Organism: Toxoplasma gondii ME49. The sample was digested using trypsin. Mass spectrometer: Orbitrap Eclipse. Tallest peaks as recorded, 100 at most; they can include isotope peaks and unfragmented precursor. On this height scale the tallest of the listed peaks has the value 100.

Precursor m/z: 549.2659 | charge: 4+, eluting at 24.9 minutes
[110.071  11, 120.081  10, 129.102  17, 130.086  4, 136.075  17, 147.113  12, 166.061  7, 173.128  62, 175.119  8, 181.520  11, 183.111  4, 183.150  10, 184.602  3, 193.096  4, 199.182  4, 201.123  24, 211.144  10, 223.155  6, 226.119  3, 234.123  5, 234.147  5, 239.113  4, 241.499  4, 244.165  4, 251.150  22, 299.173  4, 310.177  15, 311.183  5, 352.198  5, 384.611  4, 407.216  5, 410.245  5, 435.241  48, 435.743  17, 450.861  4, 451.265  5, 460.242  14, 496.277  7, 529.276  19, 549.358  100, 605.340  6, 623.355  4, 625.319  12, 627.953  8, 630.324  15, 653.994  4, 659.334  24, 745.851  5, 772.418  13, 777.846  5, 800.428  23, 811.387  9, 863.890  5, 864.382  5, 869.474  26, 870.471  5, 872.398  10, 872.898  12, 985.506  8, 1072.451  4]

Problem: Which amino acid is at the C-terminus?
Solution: It is lysine (K).

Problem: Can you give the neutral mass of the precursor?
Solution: 2193.034 Da, from (m/z − 1.00728) × 4.

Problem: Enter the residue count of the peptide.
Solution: The peptide has 19 residues.

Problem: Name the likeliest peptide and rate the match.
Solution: SLIHTAQENKNM(+15.99)GEESVYK
Certainty: high, 99%
Other possibilities: none

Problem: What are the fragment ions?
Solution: 110.071 immonium H; 129.102 y1-18; 130.086 y1-17; 136.075 immonium Y; 147.113 y1; 173.128 a2; 183.111 b2-18; 201.123 b2; 310.177 y2; 311.183 y2 M+1; 352.198 IHT internal; 451.265 b4; 496.277 y4; 605.340 b6-18; 623.355 b6; 625.319 y5; 777.846 y13-17^2; 811.387 y7; 863.890 y15-17^2; 872.398 y15^2; 872.898 y15^2 M+1; 1072.451 y9

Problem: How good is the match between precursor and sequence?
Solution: The computed m/z is 549.2666; the error is therefore -1.2 ppm.

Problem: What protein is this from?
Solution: Uncharacterized protein (TGME49_231410, A0A125YYF7), residues 302 to 320.